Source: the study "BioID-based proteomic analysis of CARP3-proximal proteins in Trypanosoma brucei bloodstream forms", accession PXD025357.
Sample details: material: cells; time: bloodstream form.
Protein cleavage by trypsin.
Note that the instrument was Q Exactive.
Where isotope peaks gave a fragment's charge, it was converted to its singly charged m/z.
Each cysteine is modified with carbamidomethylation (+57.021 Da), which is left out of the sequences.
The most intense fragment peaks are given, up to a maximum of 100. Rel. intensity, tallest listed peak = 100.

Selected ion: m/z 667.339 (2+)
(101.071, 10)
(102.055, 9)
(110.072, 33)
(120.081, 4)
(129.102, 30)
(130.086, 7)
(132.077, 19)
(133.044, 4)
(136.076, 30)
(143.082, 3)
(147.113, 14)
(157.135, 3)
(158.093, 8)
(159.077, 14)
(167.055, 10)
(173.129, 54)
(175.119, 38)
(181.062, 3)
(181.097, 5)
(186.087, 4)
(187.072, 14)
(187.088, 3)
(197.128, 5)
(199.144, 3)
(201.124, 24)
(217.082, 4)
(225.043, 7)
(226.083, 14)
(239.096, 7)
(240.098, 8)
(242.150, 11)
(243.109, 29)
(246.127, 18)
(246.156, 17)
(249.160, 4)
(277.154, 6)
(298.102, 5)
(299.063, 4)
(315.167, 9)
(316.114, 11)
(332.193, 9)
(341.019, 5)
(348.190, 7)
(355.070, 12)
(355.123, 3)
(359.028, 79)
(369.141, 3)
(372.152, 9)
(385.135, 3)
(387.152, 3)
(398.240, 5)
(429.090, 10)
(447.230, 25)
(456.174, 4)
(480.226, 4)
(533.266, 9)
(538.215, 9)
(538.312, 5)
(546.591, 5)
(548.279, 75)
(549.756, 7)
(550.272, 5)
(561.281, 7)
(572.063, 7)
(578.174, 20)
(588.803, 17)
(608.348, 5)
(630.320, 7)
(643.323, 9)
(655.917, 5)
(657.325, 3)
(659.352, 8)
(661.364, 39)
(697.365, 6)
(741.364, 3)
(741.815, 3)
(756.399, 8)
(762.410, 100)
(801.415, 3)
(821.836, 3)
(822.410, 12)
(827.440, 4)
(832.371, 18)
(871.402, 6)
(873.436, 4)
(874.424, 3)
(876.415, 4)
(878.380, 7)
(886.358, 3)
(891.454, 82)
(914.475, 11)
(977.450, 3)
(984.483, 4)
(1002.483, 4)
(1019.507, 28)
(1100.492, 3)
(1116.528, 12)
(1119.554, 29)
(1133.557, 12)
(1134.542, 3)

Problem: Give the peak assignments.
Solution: imm. Q (101.071); imm. E (102.055); y1-NH3 (158.093); a2 (173.129); y1 (175.119); int NA (186.087); b2 (201.124); int NQ (243.109); y2 (246.156); b3 (315.167); int NQE (372.152); y4 (447.230); y5 (548.279); y6 (661.364); y7 (762.410); y8-H2O (873.436); y8-NH3 (874.424); y8 (891.454); y9-NH3 (1002.483); y9 (1019.507); y10-NH3 (1116.528); y10 (1133.557)

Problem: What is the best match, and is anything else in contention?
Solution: SLNQETITSNAR
Probability correct: 99%
Next best: nothing close

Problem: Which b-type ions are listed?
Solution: b2 and b3.

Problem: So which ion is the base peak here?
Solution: At m/z 762.410 the ion is y7, which denotes the last 7 residues (TITSNAR), charge 1+.